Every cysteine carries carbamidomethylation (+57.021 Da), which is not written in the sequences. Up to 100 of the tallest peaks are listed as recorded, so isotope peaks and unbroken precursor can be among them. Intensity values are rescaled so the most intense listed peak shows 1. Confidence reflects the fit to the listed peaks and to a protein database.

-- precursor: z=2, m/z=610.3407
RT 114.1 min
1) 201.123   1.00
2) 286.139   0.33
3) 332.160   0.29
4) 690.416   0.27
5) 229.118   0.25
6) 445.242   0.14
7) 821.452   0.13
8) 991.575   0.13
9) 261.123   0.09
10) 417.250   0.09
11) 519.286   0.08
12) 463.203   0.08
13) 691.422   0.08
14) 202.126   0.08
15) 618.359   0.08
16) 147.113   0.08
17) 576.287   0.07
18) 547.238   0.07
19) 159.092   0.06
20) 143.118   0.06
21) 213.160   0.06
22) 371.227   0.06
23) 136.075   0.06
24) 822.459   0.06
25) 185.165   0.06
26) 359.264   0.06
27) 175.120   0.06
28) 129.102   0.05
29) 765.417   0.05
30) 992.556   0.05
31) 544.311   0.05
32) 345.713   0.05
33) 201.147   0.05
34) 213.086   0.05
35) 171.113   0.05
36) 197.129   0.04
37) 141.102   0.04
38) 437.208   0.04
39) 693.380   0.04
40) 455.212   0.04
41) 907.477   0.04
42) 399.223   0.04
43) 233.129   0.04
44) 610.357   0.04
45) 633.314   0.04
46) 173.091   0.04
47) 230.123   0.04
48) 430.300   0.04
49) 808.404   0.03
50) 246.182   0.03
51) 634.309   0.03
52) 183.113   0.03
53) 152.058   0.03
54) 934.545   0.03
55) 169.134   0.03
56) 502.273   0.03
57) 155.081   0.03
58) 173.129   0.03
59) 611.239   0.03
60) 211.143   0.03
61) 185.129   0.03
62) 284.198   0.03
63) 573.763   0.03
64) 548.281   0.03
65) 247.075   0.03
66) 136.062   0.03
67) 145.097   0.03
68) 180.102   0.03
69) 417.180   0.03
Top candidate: DIGLMPYAIVK (confident)
Mods: none; Molecular formula: C57H94N12O15S; Explained intensity: 71%; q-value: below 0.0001; Organism: Cupriavidus metallidurans; Stretches of unproven order: D1-I2, P6-Y7
Annotated peaks:
y1-H2O 129.102
immonium Y 136.075
int. IG-CO 143.118
y1 147.113
int. IG 171.113
int. AI 185.129
int. IV-CO 185.165
a2 201.123
a2 13C 202.126
int. IV 213.160
b2 229.118
b2 13C 230.123
int. PY-CO 233.129
y2 246.182
int. PY 261.123
int. IGL 284.198
b3 286.139
int. PYA 332.160
y6++ 345.713
y3 359.264
a4 371.227
b4 399.223
y4 430.300
int. PYAI 445.242
int. MPYA 463.203
y10-NH3++ 544.311
y6 690.416
y6 13C 691.422
y7 821.452
y7 13C 822.459
y8 934.545
y9 991.575

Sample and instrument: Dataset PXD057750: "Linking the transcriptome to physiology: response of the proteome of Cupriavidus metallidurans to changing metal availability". The material is from Cupriavidus metallidurans CH34. Sample conditions: medium: Tris-buffered mineral salt medium with sodium gluconate. Cleaved with trypsin. MS/MS on Orbitrap Exploris 480, fragmentation by HCD.